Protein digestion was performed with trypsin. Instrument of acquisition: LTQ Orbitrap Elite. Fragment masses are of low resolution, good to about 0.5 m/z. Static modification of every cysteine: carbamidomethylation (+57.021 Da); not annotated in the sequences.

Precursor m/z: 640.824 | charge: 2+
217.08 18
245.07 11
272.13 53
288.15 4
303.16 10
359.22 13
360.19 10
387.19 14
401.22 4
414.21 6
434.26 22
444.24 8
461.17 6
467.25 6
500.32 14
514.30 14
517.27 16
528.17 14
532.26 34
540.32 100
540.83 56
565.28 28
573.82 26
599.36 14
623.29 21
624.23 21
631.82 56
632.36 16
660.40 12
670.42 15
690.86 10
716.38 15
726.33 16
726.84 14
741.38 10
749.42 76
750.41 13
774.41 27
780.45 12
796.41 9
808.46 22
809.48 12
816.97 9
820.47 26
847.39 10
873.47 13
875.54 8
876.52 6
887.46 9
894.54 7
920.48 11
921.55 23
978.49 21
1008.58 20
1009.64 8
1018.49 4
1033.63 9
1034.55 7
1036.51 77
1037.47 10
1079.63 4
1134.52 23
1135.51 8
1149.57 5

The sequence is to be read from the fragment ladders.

Precursor: m/z 640.824; charge: 2+; neutral mass: 1279.633 Da.

y fragments, read from the C-terminus, starting with one water and one proton (19.018):
y? 303.16: +284.14 = a gap (could be F + H, or H + M(+15.99), or K/Q + R, in either order)
y? 434.26: +131.10 = M
y? 565.28: +131.02 = M
y? 749.42: +184.14 = a gap (could be A + L/I, or P + S, in either order)
y? 820.47: +71.05 = A
y? 921.55: +101.08 = T
y? 1036.51: +114.96 = D
y? 1149.57: +113.06 = L/I
Step from the final y ion to the whole peptide (MH+): 131.07 = M

b ions read from the N-terminal end; the starting point is a proton (1.007):
b2 245.07: +244.06 = a gap (could be D + E, or F + P, or L/I + M, or M(+15.99) + P, in either order)
b3 360.19: +115.12 = D
b5 532.26: +172.07 = a gap (could be A + T, or D + G, in either order)
b7 716.38: +184.12 = a gap (could be A + L/I, or P + S, in either order)
b8 847.39: +131.01 = M
b9 978.49: +131.10 = M
b? 1134.52: +156.03 = a gap (could be R, or G + V, in either order)
What is left from the last b ion to MH+ less water: 128.11 = K/Q

These singly charged ions give only part of the sequence: MLDTA<184.12>MM<156.03>(K/Q). L is written for L/I.

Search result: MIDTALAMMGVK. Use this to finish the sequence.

LA accounts for the 184.12 gap (calc. 184.121).
GV accounts for the 156.03 gap (calc. 156.090).
Total: 1279.634 Da calculated, 1279.633 Da from the precursor.

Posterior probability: 0.99
What each peak is:
* 1036.51 = y10
* 749.42 = y7
* 631.82 = precursor-H2O^2+
* 532.26 = b5
* 565.28 = y5
* 820.47 = y8
* 1134.52 = b11
* 921.55 = y9
* 434.26 = y4
* 978.49 = b9
* 217.08 = a2
* 716.38 = b7
* 514.30 = b5-H2O
* 750.41 = y7 13C
* 245.07 = b2
* 847.39 = b8
* 360.19 = b3
* 303.16 = y3
* 1037.47 = y10 13C
* 1135.51 = b11 13C
* 1149.57 = y11
* 1018.49 = y10-H2O